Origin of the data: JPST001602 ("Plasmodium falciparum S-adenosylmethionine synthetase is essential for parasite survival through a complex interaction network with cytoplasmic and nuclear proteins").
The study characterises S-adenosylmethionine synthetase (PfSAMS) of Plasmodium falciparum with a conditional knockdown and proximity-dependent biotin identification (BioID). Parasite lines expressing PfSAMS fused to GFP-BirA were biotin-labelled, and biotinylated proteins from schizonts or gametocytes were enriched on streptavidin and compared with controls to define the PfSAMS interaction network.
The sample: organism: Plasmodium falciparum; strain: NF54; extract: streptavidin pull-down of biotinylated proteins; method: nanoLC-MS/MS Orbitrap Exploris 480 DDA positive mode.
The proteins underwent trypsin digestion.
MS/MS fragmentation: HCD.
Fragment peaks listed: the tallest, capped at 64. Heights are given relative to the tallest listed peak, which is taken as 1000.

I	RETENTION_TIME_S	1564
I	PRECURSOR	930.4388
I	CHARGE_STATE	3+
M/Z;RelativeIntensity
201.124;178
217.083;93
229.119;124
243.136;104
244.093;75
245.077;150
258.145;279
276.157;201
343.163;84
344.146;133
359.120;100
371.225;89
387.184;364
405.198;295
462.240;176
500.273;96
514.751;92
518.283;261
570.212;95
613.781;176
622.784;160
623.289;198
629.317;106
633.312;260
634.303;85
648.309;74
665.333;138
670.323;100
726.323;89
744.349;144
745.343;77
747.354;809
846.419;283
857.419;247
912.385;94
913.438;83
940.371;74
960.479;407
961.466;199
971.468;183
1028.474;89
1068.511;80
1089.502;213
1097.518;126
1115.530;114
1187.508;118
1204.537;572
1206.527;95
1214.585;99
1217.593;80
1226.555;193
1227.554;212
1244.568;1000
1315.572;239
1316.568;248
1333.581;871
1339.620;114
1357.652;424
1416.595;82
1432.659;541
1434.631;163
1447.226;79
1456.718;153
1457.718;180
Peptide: IKEEEDINGSEIVEDENVNDIEEK
Assignment confidence: firm
Elemental formula: C115H185N29O51; Precursor error: +6.1 ppm; Explained intensity: 86%; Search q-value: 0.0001; Residues the ladder does not order: I1-E3, E23-K24
What each peak is:
276.16 → y2
405.20 → y3
518.28 → y4
633.31 → y5
747.35 → y6
846.42 → y7
960.48 → y8
1089.50 → y9
1204.54 → y10
1333.58 → y11
1432.66 → y12
371.23 → b3
500.27 → b4
629.32 → b5
744.35 → b6
857.42 → b7
971.47 → b8
514.75 → b9++
1115.53 → b10
1244.57 → b11
622.78 → b11++
1357.65 → b12
1456.72 → b13
258.15 → y2-H2O
387.18 → y3-H2O
1187.51 → y10-NH3
1315.57 → y11-H2O
1316.57 → y11-NH3
726.32 → b6-H2O
1097.52 → b10-H2O
1226.56 → b11-H2O
1227.55 → b11-NH3
613.78 → b11-H2O++
1339.62 → b12-H2O
670.32 → b12-H2O++
201.12 → int. DI-CO
217.08 → int. SE
229.12 → int. DI
243.14 → int. EI
244.09 → int. EN
245.08 → int. ED
343.16 → int. DIN
344.15 → int. VED
359.12 → int. DEN
623.29 → b11++ 13C
1457.72 → b13 13C